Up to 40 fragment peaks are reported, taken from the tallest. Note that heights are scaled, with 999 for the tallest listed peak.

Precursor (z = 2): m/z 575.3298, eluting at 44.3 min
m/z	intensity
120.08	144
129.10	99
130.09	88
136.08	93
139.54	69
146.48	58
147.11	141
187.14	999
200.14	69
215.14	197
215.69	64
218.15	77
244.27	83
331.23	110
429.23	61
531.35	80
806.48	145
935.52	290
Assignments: 147.11 y1 +K; 218.15 y2 +A; 331.23 y3 +L; 531.35 y5 +SI; 806.48 y7 +QF; 935.52 y8 +E; 215.14 b2 +TI; 129.10 y1-H2O; 130.09 y1-NH3; 200.14 y2-H2O; 187.14 a2; 120.08 F immonium
Likeliest peptide: TIEQFSILAK
How sure: very strong
Other possibilities: none in contention
Molecular formula: C53H88N12O16; Backbone bonds with an ion: 6 of 9; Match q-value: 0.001; Protein: C2H2-type domain-containing protein (CELE_F46F11.8, P91308); Residues: 124-133; Neutral mass: 1148.645 Da; Stretches of unproven order: T1-I2, Q4-F5, S6-I7

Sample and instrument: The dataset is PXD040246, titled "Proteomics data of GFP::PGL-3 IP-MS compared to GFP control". The sample analysed here came from Caenorhabditis elegans. The enzyme used for digestion was trypsin. Fragment spectra were generated by HCD and measured on Orbitrap Exploris 480.